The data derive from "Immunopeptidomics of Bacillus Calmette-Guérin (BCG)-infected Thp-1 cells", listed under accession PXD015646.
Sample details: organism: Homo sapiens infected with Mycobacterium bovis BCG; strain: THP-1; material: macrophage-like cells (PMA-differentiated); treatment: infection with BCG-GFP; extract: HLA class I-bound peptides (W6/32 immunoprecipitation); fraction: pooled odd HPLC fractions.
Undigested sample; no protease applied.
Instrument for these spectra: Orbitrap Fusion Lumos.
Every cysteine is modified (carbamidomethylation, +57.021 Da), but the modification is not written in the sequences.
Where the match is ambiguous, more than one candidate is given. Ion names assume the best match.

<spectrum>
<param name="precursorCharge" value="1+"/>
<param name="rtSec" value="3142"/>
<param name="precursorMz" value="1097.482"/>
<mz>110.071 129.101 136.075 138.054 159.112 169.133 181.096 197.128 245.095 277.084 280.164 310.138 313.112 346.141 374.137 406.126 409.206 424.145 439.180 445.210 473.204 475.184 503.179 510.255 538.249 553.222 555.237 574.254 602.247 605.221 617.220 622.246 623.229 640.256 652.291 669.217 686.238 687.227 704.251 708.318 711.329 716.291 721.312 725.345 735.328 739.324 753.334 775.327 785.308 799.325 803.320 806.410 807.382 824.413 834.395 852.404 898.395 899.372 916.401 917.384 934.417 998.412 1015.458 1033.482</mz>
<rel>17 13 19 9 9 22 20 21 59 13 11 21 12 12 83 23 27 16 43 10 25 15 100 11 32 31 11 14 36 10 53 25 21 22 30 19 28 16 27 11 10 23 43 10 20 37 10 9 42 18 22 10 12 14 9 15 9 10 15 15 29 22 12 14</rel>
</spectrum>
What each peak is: y8 = 998.412, b2 = 197.128, b4 = 473.204, b5 = 602.247, b6 = 716.291, b7 = 803.320, b8 = 916.401, y8-CH4SO = 934.417, b3-CH4SO = 280.164, b4-CH4SO = 409.206, b5-CH4SO = 538.249, b6-CH4SO = 652.291, b7-CH4SO = 739.324, b7-H2O = 785.308, b8-CH4SO = 852.404, b8-H2O = 898.395, b8-NH3 = 899.372, a2 = 169.133, a4 = 445.210, a5 = 574.254, a7 = 775.327, prec-CH4SO = 1033.482, Y immonium = 136.075
Sequence: VPM(+15.99)EENSIY (99%)
Modified residues: oxidation on M3 | Elemental formula: C47H72N10O18S | Backbone bonds with an ion: 7 of 8 | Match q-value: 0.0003 | Source protein: Docking protein 3 (DOK3, Q7L591) | Observed mass: 1096.475 Da